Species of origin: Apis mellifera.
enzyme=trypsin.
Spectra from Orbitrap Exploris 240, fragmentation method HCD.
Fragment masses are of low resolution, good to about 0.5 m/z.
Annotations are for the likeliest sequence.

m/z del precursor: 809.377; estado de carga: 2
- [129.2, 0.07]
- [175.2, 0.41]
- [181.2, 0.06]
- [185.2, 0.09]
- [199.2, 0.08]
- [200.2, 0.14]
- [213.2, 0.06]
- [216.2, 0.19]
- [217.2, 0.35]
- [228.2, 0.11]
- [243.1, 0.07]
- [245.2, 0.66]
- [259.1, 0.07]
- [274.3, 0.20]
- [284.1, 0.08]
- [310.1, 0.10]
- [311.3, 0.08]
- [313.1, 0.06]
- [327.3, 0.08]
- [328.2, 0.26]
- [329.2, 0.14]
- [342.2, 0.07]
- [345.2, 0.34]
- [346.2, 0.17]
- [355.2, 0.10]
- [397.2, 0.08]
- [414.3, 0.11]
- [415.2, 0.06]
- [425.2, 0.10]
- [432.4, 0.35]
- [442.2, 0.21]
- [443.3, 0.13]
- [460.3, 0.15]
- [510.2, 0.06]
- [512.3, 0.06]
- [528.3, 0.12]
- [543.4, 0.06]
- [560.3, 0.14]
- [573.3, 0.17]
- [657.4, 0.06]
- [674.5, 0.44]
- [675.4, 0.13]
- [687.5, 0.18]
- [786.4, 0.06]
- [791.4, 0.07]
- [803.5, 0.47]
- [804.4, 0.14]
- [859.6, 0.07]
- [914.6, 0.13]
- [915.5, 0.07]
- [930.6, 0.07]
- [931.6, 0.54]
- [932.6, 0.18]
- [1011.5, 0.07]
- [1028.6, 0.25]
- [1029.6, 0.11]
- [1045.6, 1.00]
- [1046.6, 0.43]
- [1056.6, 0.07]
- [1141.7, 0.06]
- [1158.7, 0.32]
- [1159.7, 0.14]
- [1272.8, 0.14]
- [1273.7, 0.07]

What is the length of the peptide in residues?
14 amino acid residues.

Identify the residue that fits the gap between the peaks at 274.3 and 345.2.
The gap equals 70.9 and corresponds to alanine (A), which has a residue mass of 71.0.

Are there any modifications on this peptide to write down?
No modification to report.

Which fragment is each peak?
175.2: y1; 274.3: y2; 345.2: y3; 432.4: y4; 560.3: y5; 674.5: y6; 803.5: y7; 931.6: y8; 1045.6: y9; 1158.7: y10; 1272.8: y11; 245.2: b2; 346.2: b3; 460.3: b4; 573.3: b5; 327.3: y3-H2O; 414.3: y4-H2O; 543.4: y5-NH3; 657.4: y6-NH3; 786.4: y7-NH3; 914.6: y8-NH3; 1028.6: y9-NH3; 1141.7: y10-NH3; 442.2: b4-H2O; 217.2: a2; 328.2: y3-NH3 or b3-H2O; 687.5: y12++ or b6; 675.4: y6 isotope; 804.4: y7 isotope; 915.5: y8-NH3 isotope; 932.6: y8 isotope; 1029.6: y9-NH3 isotope; 1046.6: y9 isotope; 1159.7: y10 isotope

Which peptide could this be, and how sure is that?
DETNLNQENQSAVR 99%

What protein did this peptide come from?
Inner centromere protein isoform X1 (LOC408685, A0A7M7IFY6), residues 859 to 872.